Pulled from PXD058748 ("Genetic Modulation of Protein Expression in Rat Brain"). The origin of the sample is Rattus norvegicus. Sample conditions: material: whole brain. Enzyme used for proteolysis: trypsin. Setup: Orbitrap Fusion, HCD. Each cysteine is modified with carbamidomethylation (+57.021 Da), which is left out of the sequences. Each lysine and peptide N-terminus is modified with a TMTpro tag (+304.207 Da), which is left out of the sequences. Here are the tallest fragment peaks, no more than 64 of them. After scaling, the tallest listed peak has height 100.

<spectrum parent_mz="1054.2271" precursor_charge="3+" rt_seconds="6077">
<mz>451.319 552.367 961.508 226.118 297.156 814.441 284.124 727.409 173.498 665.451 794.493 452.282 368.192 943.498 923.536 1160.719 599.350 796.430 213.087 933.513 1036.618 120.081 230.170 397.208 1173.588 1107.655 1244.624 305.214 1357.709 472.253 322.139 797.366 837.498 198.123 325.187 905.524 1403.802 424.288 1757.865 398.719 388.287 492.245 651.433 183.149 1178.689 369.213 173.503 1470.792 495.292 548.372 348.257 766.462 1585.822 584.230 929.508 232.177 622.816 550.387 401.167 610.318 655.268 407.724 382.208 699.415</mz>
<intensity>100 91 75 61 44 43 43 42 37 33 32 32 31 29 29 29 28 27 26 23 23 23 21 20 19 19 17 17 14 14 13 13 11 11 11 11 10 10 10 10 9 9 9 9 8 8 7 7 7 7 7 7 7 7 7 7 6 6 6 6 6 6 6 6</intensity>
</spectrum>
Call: FFQSFPDALIDGDPQAALEELTK
Probability correct: 0.99
Chemical formula: C133[13C]14H224N28[15N]4O44
Bonds covered: 19 of 22
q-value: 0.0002
Protein match: Protein SGT1 homolog (Sugt1, B0BN85)
Residues: 14-36
Organism: Rattus norvegicus
Measured neutral mass: 3159.659 Da
Residues whose order the peaks leave open: P6-D7, G12-D13, P14-Q15
Fragment assignments: 451.319 is y(1) | 552.367 is y(2) | 961.508 is b(5) | 226.118 is internal-PQ | 297.156 is internal-PQA | 814.441 is b(4) | 284.124 is internal-PDA | 727.409 is b(3) | 665.451 is y(3) | 794.493 is y(4) | 452.282 is b(1) | 368.192 is internal-PQAA | 943.498 is b(5)-H2O | 923.536 is y(5) | 599.350 is b(2) | 796.430 is b(4)-H2O | 213.087 is internal-PD | 933.513 is a(5) | 1036.618 is y(6) | 120.081 is F immonium | 397.208 is internal-PDAL | 1173.588 is b(7) | 1107.655 is y(7) | 1244.624 is b(8) | 305.214 is intact tag | 1357.709 is b(9) | 198.123 is internal-PQ-CO | 905.524 is y(5)-H2O | 1403.802 is y(10) | 424.288 is a(1) | 1757.865 is b(13) | 1178.689 is y(8) | 1470.792 is b(10) | 1585.822 is b(11) | 401.167 is internal-IDGD | 610.318 is internal-PQAALE | 699.415 is a(3)